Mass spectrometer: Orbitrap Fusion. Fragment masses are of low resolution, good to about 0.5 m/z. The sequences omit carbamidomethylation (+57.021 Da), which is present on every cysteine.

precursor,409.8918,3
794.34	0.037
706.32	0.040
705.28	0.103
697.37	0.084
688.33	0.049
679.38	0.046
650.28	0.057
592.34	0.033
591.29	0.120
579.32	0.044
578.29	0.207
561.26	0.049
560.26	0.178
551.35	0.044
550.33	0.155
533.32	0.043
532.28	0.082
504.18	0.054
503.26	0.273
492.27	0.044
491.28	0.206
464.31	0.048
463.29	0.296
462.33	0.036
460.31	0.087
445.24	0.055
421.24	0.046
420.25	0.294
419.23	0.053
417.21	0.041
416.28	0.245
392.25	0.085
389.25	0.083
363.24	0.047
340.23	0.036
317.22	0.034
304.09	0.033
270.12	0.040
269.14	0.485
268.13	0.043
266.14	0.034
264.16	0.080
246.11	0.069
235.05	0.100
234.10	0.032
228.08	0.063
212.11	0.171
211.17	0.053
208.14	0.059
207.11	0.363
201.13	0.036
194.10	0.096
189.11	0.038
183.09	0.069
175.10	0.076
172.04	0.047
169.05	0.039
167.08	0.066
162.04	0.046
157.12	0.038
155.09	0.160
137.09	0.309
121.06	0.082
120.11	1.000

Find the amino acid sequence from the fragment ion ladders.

The uncharged mass of the precursor at m/z 409.8918 (3+) is 1226.654 Da.

The y ions, taken from the C-terminus, build up from water plus a proton (19.018):
y(n) 155.09: +136.07 = an open gap
y(n) 212.11: +57.02 = G
y(n) 269.14: +57.03 = G
y(n) 416.28: +147.14 = F
y(n) 503.26: +86.98 = S
y(n) 650.28: +147.02 = F
From the final y ion to the full peptide (MH+): 577.38 = an open gap

b ladder (N-terminus first), start = proton (1.007):
b(n) 264.16: +263.15 = an open gap
b(n) 420.25: +156.09 = maybe R, or G + V; order not shown
b(n) 491.28: +71.03 = A
b(n) 578.29: +87.01 = S

Together the steps give [gap 263.15][gap 156.09]ASFSFGG[gap 136.07], with each open stretch written as its mass.

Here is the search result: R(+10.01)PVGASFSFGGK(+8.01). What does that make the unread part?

263.15 Da is R(+10.01)P, whose residues add up to 263.162.
156.09 Da is VG, whose residues add up to 156.090.
136.07 Da is K(+8.01), whose residues add up to 136.109.
Total: 1226.653 Da calculated, 1226.654 Da from the precursor.

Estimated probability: 99%
Annotation: 155.09 y1; 212.11 y2; 269.14 y3; 416.28 y4; 503.26 y5; 650.28 y6; 264.16 b2; 420.25 b4; 491.28 b5; 578.29 b6; 137.09 y1-H2O; 194.10 y2-H2O; 560.26 b6-H2O; 392.25 a4; 463.29 a5; 120.11 Imm-F; 417.21 y4 13C; 421.24 b4 13C; 492.27 b5 13C; 504.18 y5 13C; 579.32 b6 13C